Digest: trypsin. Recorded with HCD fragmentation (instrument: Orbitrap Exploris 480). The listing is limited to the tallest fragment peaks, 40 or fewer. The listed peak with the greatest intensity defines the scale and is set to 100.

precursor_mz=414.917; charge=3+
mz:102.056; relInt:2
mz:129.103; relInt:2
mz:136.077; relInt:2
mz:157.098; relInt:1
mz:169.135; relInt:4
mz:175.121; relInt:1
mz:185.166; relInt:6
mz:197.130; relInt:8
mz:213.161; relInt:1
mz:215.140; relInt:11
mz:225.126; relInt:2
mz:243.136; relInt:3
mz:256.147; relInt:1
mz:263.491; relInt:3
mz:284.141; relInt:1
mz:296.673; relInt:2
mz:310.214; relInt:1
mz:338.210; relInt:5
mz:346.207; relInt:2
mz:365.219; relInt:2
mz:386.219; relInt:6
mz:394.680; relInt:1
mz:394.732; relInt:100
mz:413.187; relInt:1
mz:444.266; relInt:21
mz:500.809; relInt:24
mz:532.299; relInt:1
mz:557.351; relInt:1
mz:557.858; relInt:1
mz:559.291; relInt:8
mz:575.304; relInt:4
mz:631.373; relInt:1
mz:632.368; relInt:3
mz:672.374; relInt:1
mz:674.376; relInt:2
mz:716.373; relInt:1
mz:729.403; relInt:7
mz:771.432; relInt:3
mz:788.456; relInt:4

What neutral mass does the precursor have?
Multiplying (m/z − 1.00728) by 3 gives a neutral mass of 1241.729 Da.

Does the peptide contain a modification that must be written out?
No, none.

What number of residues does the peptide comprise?
11 residues long.

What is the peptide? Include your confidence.
- ELLVPVFRGGR	high

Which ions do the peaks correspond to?
y7++ = 394.73 | y9++ = 500.81 | y8++ = 444.27 | a2 = 215.14 | internal VP = 197.13 | y7-NH3++ = 386.22 | internal LV-CO = 185.17 | b3-H2O = 338.21 | y5-NH3 = 575.30 | y7 = 788.46 | internal VP-CO = 169.14 | b2 = 243.14 | y7-NH3 = 771.43 | y5++ = 296.67 | a1 = 102.06 | y6++ = 346.21 | b2-H2O = 225.13 | y6-NH3 = 674.38 | y10++ 13C = 557.86 | y10++ = 557.35 | y1 = 175.12 | internal LV = 213.16 | internal LVP = 310.21

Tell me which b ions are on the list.
b2.

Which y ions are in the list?
y1, y5, y6, y7, y8, y9 and y10.

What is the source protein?
Nicotinate phosphoribosyltransferase (DEACI_0507, A0A8S0Y237), residues 403 to 413.

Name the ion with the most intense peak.
Ion y7++ is the peak at m/z 394.732: the last 7 residues (PVFRGGR), charge 2+.